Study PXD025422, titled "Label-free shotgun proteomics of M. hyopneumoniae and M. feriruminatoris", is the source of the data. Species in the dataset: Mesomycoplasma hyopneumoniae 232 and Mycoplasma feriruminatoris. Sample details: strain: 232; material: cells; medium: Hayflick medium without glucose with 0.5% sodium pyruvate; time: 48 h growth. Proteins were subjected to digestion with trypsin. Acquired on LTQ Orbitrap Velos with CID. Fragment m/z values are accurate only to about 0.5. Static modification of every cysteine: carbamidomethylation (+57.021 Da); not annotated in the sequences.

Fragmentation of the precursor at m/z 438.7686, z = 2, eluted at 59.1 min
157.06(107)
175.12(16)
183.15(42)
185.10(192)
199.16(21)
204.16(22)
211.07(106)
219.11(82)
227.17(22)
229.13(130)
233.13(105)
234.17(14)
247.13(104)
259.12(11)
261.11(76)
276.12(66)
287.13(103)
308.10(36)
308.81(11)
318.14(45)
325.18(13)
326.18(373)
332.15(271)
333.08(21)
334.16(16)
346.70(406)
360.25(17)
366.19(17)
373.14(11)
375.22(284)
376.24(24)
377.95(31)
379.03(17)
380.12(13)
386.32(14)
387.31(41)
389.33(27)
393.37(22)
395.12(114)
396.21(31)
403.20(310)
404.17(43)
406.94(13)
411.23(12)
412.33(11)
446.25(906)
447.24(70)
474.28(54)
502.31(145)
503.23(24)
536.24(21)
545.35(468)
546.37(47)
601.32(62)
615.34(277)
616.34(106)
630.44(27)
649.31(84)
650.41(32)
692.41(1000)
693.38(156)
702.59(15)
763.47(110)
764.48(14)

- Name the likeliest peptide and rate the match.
  LAFVAVTR
Certainty: 99%

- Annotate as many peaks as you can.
  157.06 -> y1-H2O or a2; 175.12 -> y1; 185.10 -> b2; 276.12 -> y2; 332.15 -> b3; 346.70 -> y6 2+; 375.22 -> y3; 376.24 -> y3 isotope; 446.25 -> y4; 447.24 -> y4 isotope; 474.28 -> a5; 502.31 -> b5; 503.23 -> b5 isotope; 545.35 -> y5; 546.37 -> y5 isotope; 601.32 -> b6; 692.41 -> y6; 693.38 -> y6 isotope; 763.47 -> y7; 764.48 -> y7 isotope